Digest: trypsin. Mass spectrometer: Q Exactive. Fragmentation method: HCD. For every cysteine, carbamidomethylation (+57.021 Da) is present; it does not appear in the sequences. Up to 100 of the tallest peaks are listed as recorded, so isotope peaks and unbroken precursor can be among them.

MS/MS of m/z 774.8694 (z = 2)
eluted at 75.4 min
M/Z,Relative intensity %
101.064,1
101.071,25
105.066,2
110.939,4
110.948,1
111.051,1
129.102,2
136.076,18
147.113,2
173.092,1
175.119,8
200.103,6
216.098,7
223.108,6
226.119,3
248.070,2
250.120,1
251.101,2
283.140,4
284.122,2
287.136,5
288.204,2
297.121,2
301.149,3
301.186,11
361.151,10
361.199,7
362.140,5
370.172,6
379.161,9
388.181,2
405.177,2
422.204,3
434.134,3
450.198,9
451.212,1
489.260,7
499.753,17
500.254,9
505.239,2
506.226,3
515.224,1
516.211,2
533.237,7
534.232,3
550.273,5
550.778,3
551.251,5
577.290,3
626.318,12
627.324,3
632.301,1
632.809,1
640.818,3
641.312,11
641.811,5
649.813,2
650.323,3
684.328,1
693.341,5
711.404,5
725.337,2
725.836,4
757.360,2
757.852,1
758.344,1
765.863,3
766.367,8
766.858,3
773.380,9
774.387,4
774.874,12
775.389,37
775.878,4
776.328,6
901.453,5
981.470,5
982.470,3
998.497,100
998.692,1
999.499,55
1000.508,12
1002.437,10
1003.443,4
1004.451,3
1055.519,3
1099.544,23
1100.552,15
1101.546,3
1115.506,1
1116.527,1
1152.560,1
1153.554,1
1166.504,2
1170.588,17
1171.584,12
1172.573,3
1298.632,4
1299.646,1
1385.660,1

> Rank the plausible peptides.
YSQATPQFHQWR
Assignment confidence: 99%
Next best: none

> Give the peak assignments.
101.07 (imm(Q)), 136.08 (imm(Y)), 173.09 (internal AT), 175.12 (y(1)), 200.10 (internal QA), 216.10 (internal SQ), 223.11 (a(2)), 226.12 (internal PQ), 251.10 (b(2)), 283.14 (internal QAT-H2O), 287.14 (internal SQA), 301.15 (internal QAT), 361.15 (b(3)-H2O), 361.20 (y(2)), 362.14 (b(3)-NH3), 379.16 (b(3)), 388.18 (internal SQAT), 422.20 (a(4)), 450.20 (b(4)), 489.26 (y(3)), 499.75 (y(7)++), 500.25 (y(7)++ isotope), 533.24 (b(5)-H2O), 550.27 (y(8)++), 550.78 (y(8)++ isotope), 551.25 (b(5)), 577.29 (y(9)-NH3++), 626.32 (y(4)), 627.32 (y(4) isotope), 640.82 (y(10)-H2O++), 641.31 (y(10)-NH3++), 641.81 (y(10)-NH3++ isotope), 649.81 (y(10)++), 684.33 (y(11)-H2O++), 693.34 (y(11)++), 758.34 (b(7)-H2O), 765.86 (precursor-H2O++), 766.37 (precursor-NH3++), 774.87 (precursor++), 901.45 (y(6)), 981.47 (y(7)-NH3), 982.47 (y(7)-NH3 isotope), 998.50 (y(7)), 999.50 (y(7) isotope), 1000.51 (y(7) 2nd isotope), 1099.54 (y(8)), 1100.55 (y(8) isotope), 1101.55 (y(8) 2nd isotope), 1152.56 (y(9)-H2O), 1153.55 (y(9)-NH3), 1170.59 (y(9)), 1171.58 (y(9) isotope), 1298.63 (y(10)), 1299.65 (y(10) isotope), 1385.66 (y(11))

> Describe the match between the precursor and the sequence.
From the calculated m/z, 774.8708, an error of -1.8 ppm follows.

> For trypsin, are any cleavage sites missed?
Count: 0.

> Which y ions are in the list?
y1, y2, y3, y4, y6, y7, y8, y9, y10 and y11.